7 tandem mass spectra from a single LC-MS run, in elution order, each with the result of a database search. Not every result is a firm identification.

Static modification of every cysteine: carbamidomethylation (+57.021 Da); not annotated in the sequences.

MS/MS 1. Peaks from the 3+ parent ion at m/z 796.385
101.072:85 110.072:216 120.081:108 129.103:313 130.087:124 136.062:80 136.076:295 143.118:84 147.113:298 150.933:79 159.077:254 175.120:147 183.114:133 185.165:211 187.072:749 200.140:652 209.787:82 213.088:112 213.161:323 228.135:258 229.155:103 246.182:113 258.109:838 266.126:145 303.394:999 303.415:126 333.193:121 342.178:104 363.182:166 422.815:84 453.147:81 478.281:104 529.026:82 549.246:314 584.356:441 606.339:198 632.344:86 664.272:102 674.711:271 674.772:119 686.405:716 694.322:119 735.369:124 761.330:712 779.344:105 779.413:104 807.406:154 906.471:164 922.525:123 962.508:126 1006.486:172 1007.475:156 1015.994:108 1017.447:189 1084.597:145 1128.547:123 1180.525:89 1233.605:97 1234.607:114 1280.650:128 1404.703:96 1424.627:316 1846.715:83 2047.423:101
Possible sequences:
- DAAVGGIIHQPFYQQPDGEMGR with an M+1 precursor, probability 90%
Measured neutral mass: 2386.133 Da (M+1 peak)
Order not fixed by the main ion series: D1-A2, V4-Q10, P11-F12, G18-E19, M20-G21
Explained peaks: 101.072 is imm(Q); 110.072 is imm(H); 120.081 is imm(F); 136.076 is imm(Y); 159.077 is a2; 175.120 is y1; 187.072 is b2; 228.135 is internal AVG; 258.109 is b3; 266.126 is y5-H2O^2; 363.182 is y3; 549.246 is y5; 664.272 is y6; 761.330 is y7; 962.508 is b10; 1006.486 is y18-H2O^2; 1017.447 is y9; 1180.525 is y10; 1424.627 is y12

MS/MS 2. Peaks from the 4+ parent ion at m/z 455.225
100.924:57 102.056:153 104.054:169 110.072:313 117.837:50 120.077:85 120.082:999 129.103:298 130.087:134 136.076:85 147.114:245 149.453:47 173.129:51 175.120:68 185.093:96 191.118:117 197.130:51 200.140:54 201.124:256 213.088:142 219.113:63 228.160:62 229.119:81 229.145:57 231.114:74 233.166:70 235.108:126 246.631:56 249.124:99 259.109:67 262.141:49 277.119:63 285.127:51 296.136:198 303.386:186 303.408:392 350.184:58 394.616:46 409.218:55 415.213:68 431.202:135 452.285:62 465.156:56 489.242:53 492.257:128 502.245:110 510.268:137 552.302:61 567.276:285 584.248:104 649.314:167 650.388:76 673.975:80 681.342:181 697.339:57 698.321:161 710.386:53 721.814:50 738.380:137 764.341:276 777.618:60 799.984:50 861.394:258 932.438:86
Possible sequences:
- TGHITVEFAPDFSHMK with an M+1 precursor, probability 99%
Measured neutral mass: 1816.871 Da (M+1 peak)
Order not fixed by the main ion series: T1-H3, V6-E7, H14-M15
Explained peaks: 102.056 is imm(E); 104.054 is imm(M); 110.072 is imm(H); 120.082 is imm(F); 129.103 is y1-H2O; 130.087 is y1-NH3; 147.114 is y1; 173.129 is internal TV-CO; 185.093 is internal PD-CO; 191.118 is internal FA-CO; 201.124 is internal TV; 213.088 is internal PD; 219.113 is internal FA; 229.119 is internal VE; 235.108 is internal FS; 246.631 is b5-H2O^2; 249.124 is internal EF-CO; 259.109 is internal EF-H2O; 277.119 is internal EF; 296.136 is b3; 409.218 is b4; 415.213 is y3; 431.202 is y7^2; 492.257 is b5-H2O; 502.245 is y4; 510.268 is b5; 584.248 is internal PDFSH; 649.314 is y5; 710.386 is a7; 738.380 is b7; 764.341 is y6; 861.394 is y7; 932.438 is y8

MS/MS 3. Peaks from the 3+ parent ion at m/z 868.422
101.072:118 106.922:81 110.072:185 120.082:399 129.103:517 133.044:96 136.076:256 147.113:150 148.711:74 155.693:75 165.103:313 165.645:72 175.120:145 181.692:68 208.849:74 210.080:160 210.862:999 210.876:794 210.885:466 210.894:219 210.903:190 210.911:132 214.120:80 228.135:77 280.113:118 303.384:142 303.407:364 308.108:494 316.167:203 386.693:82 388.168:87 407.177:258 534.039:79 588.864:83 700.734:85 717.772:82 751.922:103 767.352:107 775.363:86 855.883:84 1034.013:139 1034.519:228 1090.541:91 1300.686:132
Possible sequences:
- FCVQPPCGQLNPLNDHMYAVLK with an M+2 precursor, probability 60%
- FCVQPPCGQLN[Deamidated]PLNDHMYAVLK with an M+1 precursor, probability 10%
- FCVQ[Deamidated]PPCGQLNPLNDHMYAVLK with an M+1 precursor, probability 10%
- FCVQPPCGQ[Deamidated]LNPLNDHMYAVLK with an M+1 precursor, probability 5%
Deamidation and a 13C precursor both add about 1 Da.
Measured neutral mass: 2602.244 Da (M+2 peak)
Explained peaks for the leading candidate: 101.072 is imm(Q); 110.072 is imm(H); 120.082 is imm(F); 129.103 is y1-H2O; 133.044 is imm(C(cam)); 136.076 is imm(Y); 147.113 is y1; 280.113 is a2; 308.108 is b2; 388.168 is internal CVQ; 407.177 is b3; 1034.013 is y18^2; 1034.519 is y18^2 13C; 1090.541 is y9; 1300.686 is y11

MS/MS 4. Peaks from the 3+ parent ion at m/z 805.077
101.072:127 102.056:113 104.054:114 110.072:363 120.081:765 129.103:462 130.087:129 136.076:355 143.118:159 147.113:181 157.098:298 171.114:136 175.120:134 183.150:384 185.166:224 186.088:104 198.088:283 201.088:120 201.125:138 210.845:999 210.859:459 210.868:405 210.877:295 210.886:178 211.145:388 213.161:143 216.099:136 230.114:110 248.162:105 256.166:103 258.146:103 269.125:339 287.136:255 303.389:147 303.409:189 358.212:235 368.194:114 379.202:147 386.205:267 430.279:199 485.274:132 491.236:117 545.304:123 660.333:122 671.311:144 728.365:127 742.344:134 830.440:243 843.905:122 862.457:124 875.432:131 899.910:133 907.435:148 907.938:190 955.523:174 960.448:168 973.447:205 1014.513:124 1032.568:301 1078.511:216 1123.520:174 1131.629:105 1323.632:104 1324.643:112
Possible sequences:
- GASAVVLGAGPAHSLYFAAYEMTK with an M+2 precursor, probability 99%
Measured neutral mass: 2412.209 Da (M+2 peak)
Order not fixed by the main ion series: G1-S3, G8-H13, S14-L15, F17-A18, Y20-E21
Explained peaks: 101.072 is a2; 102.056 is imm(E); 104.054 is imm(M); 110.072 is imm(H); 120.081 is imm(F); 129.103 is y1-H2O; 130.087 is y1-NH3; 136.076 is imm(Y); 147.113 is y1; 186.088 is internal GAG; 198.088 is b3-H2O; 216.099 is b3; 230.114 is internal ASA; 248.162 is y2; 258.146 is internal SAV; 269.125 is b4-H2O; 287.136 is b4; 358.212 is a5; 368.194 is b5-H2O; 379.202 is y3; 386.205 is b5; 485.274 is b6; 671.311 is y5; 742.344 is y6; 907.435 is y17^2; 907.938 is y17^2 13C; 960.448 is y8; 1123.520 is y9; 1323.632 is y11; 1324.643 is y11 13C

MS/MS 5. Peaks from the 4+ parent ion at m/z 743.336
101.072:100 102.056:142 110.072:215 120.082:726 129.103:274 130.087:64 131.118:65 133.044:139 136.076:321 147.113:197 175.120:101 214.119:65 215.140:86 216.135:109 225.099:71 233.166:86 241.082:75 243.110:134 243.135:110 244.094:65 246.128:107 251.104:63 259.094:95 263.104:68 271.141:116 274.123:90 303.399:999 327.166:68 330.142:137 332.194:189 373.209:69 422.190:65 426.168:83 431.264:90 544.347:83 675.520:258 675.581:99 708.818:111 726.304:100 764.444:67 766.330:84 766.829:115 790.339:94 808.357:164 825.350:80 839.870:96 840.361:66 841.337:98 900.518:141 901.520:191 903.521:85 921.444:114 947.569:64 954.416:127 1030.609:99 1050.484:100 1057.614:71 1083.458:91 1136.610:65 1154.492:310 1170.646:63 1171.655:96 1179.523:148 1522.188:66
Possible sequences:
- SKTTETCIEELFDYVAELDHCVSHS, probability 99%
Measured neutral mass: 2969.315 Da
Specificity: one end was not made by the enzyme
Order not fixed by the main ion series: S1-K2, T3-C7, Y14-V15, H20-V22, H24-S25
Explained peaks: 102.056 is imm(E); 110.072 is imm(H); 120.082 is imm(F); 133.044 is imm(C(cam)); 136.076 is imm(Y); 216.135 is b2; 225.099 is y2-H2O; 243.110 is y2; 330.142 is y3; 426.168 is internal FDY; 708.818 is y12^2; 726.304 is y6; 766.330 is y13^2; 766.829 is y13^2 13C; 790.339 is b7-H2O; 808.357 is b7; 839.870 is y14^2; 841.337 is y7; 921.444 is b8; 954.416 is y8; 1050.484 is b9; 1083.458 is y9; 1154.492 is y10; 1179.523 is b10

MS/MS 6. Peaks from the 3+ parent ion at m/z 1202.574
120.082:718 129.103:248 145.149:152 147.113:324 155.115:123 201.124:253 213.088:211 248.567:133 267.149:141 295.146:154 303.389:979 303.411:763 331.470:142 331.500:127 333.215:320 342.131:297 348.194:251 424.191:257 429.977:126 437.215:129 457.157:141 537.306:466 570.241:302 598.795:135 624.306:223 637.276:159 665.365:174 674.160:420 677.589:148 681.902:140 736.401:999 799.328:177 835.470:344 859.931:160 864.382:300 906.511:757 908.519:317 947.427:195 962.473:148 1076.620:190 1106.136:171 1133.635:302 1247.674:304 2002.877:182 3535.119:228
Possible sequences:
- SLFFEPDEFFIDPEDLDDNANGGIAVAQGFSVK with an M+2 precursor, probability 85%
Measured neutral mass: 3604.700 Da (M+2 peak)
Order not fixed by the main ion series: S1-L2, F4-E5, P6-A20, G23-I24, G29-F30, S31-V32
Explained peaks: 120.082 is imm(F); 129.103 is y1-H2O; 147.113 is y1; 201.124 is b2; 213.088 is internal PD; 267.149 is internal FF-CO; 295.146 is internal FF; 333.215 is y3; 342.131 is internal EPD; 348.194 is b3; 424.191 is internal FFE; 457.157 is internal DPED; 537.306 is y5; 570.241 is internal PEDLD; 624.306 is b5; 665.365 is y6; 736.401 is y7; 835.470 is y8; 906.511 is y9; 947.427 is b8-H2O; 1076.620 is y11; 1133.635 is y12; 1247.674 is y13

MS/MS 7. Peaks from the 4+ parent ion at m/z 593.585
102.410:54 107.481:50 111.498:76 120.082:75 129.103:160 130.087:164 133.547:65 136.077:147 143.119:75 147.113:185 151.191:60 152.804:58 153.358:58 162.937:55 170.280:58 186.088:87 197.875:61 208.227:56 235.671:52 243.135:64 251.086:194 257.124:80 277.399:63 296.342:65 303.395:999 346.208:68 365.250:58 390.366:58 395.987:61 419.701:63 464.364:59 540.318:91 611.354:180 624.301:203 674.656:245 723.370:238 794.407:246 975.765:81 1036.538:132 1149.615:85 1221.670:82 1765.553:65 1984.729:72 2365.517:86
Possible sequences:
- IGIAGQALGIGQAALELAVDYAQK with an M+1 precursor, probability 90%
Measured neutral mass: 2370.311 Da (M+1 peak)
Order not fixed by the main ion series: I1-Q6, L8-A14, E16-L17, D20-Y21, A22-Q23
Explained peaks: 129.103 is y1-H2O; 130.087 is y1-NH3; 136.077 is imm(Y); 143.119 is a2; 147.113 is y1; 257.124 is internal AGQ; 346.208 is y3; 540.318 is b6; 611.354 is b7; 624.301 is y5; 723.370 is y6; 794.407 is y7; 1036.538 is y9; 1149.615 is y10

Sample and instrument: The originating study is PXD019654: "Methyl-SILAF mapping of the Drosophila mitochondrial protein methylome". Sample origin: Drosophila melanogaster. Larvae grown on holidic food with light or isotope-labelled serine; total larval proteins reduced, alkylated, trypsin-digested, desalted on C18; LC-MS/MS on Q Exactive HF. The peptides come from proteins digested with trypsin. Fragmentation was carried out by HCD.